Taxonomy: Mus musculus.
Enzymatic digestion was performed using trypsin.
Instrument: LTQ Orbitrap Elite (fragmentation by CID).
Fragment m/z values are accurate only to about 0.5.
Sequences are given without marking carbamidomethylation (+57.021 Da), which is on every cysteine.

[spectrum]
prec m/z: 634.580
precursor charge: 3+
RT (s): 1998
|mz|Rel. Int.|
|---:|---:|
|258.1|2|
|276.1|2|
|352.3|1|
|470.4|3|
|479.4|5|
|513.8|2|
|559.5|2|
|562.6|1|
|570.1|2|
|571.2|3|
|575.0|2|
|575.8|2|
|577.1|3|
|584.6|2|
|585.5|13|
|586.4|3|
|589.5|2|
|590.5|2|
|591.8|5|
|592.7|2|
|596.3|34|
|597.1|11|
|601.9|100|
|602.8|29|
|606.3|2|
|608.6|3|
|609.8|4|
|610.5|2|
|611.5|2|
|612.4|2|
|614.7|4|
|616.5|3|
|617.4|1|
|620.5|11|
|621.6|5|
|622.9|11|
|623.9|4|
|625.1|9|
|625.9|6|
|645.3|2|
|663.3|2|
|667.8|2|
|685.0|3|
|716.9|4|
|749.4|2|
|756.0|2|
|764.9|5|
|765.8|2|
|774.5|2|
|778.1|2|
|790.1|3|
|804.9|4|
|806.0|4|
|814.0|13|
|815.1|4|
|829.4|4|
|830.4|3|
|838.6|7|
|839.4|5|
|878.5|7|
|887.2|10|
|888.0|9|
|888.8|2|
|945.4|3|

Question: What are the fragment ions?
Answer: 276.1 y2 +EK; 663.3 y5 +EEE; 945.4 y7 +S[Phospho]D; 716.9 y11^2; 774.5 y12^2 +D; 887.2 y14^2 +PE; 479.4 b8^2; 620.5 b10^2 +S[Phospho]D; 685.0 b11^2 +E; 814.0 b13^2 +EE; 667.8 y11-H3PO4^2; 513.8 b9-H3PO4^2; 571.2 b10-H3PO4^2; 764.9 b13-H3PO4^2; 829.4 b14-H3PO4^2; 601.9 parent-H3PO4^3

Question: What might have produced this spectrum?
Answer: KPEDSERDS[Phospho]DEEEEK
Match confidence: 98%
Other possibilities: none in contention